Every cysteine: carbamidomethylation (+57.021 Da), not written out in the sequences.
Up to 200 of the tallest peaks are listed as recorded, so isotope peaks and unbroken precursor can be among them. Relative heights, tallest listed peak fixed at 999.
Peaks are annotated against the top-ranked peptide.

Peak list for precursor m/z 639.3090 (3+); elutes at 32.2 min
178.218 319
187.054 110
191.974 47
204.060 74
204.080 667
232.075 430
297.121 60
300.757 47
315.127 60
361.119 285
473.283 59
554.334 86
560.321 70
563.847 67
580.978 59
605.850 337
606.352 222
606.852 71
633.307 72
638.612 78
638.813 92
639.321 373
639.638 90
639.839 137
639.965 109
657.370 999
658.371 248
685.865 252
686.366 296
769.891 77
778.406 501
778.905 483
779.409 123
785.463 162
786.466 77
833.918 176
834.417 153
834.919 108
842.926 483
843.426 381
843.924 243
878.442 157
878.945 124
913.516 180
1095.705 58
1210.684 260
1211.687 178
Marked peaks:
y4: 473.283
y5 +S: 560.321
y6 +P: 657.370
y7 +K: 785.463
y8 +Q: 913.516
y11 +PSL: 1210.684
y11(2+): 605.850
y12(2+) +C: 685.865
y14(2+) +GQ: 778.406
y15(2+) +E: 842.926
y16(2+) +A: 878.442
b2 +CA: 232.075
b3 +E: 361.119
y14-NH3(2+): 769.891
y15-H2O(2+): 833.918
a2: 204.080
precursor-H2O(3+): 633.307
PSLQK internal: 554.334
y11(2+) isotope: 606.352
y11(2+) 2nd isotope: 606.852
y6 isotope: 658.371
y12(2+) isotope: 686.366
y14(2+) isotope: 778.905
y14(2+) 2nd isotope: 779.409
y7 isotope: 786.466
y15-H2O(2+) isotope: 834.417
y15-H2O(2+) 2nd isotope: 834.919
y15(2+) isotope: 843.426
y15(2+) 2nd isotope: 843.924
y16(2+) isotope: 878.945
y11 isotope: 1211.687
Possible sequences:
* CAEGQCPSLQKPSGQLR - confident, 99%
PTMs: only the fixed ones
Chemical formula: C77H130N26O27S2
Calculated mass: 1914.9040 Da
Mass error: +0.6 ppm
Cleavages seen: 10 of 16
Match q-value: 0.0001
Organism: Macaca mulatta
Measured neutral mass: 1914.905 Da
Order not fixed by the main ion series: G4-Q5, P7-L9, G14-R17

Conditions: Species: Macaca mulatta. Recorded for this sample: material: depleted plasma; health: cortical injury of primary motor cortex; time: 14 days after injury (before second infusion). Digestion enzyme: trypsin. Acquisition details: instrument Orbitrap Fusion Lumos, fragmentation HCD.